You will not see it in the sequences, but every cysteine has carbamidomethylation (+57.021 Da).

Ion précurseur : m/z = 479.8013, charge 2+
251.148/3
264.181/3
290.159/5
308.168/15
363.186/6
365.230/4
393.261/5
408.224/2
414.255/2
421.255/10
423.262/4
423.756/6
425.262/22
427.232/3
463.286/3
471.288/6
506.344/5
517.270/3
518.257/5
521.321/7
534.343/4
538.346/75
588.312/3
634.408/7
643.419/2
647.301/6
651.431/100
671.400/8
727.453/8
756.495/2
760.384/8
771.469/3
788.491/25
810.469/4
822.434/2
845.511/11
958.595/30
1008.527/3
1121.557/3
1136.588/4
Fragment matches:
mz,ion
290.159,b3-H2O+
308.168,b3+
393.261,a4+
421.255,b4+
423.262,y7++
425.262,y3+
471.288,precursor-NH3++
506.344,a5+
521.321,y4-NH3+
534.343,b5+
538.346,y4+
634.408,y5-NH3+
651.431,y5+
671.400,b6+
771.469,y6-NH3+
788.491,y6+
845.511,y7+
958.595,precursor+
What it could be:
1) LGHLLHIR, secure
Intensity explained: 80%; Bonds covered: 6 of 7; Protein: Phosphatidylinositol-glycan-specific phospholipase D (GPLD1, P80108); Position in protein: 608-615; Protein's organism: Homo sapiens; Precursor neutral mass: 957.588 Da

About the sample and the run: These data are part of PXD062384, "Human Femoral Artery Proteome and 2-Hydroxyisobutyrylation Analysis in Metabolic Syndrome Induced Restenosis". Sample origin: Homo sapiens. The digestion used trypsin. The spectra were recorded on timsTOF Pro. Fragments with a clear isotope pattern were recalculated as singly charged ions.